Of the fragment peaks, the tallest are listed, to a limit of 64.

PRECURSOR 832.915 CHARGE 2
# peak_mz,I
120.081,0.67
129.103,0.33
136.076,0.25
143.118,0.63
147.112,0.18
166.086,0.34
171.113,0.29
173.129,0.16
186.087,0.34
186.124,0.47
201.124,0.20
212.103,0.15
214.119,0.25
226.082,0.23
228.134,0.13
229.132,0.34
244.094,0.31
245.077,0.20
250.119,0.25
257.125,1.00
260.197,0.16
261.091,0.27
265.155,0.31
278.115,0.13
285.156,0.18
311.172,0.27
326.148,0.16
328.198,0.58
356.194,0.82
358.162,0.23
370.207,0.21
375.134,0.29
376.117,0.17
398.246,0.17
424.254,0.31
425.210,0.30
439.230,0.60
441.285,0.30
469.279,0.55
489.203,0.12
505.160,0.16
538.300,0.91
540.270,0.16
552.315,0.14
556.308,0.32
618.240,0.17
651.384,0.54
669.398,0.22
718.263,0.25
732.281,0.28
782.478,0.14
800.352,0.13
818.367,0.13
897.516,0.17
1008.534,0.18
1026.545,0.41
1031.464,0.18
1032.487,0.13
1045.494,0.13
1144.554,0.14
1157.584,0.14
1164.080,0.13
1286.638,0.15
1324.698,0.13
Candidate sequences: {"AGGAVLSILDEMENVF": "99%"}
Molecular formula: C73H117N17O25S
Intensity explained: 53%
Bond coverage: 13 of 15
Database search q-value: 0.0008
Organism: Homo sapiens
Termini: one end was not made by the enzyme
Residues whose order the peaks leave open: A1-G3
Annotation:
- 120.081: immonium F
- 166.086: y1
- 186.087: b3
- 228.134: int(GAV)
- 229.132: a4
- 257.125: b4
- 265.155: y2
- 285.156: int(GGAV)
- 328.198: a5
- 356.194: b5
- 358.162: int(LDE)
- 375.134: int(MEN)
- 376.117: int(DEM)
- 441.285: a6
- 469.279: b6
- 489.203: int(LDEM)
- 505.160: int(DEME)
- 538.300: b7-H2O
- 556.308: b7
- 651.384: b8-H2O
- 669.398: b8
- 782.478: b9
- 897.516: b10
- 1008.534: b11-H2O
- 1026.545: b11
- 1157.584: b12
- 1286.638: b13

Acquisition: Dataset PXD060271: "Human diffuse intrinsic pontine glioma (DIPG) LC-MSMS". The origin of the sample is Homo sapiens. Recorded for this sample: material: cells; extract: anti-Flag immunoprecipitation. Proteolytic enzyme: trypsin. MS/MS on Q Exactive HF, fragmentation by HCD.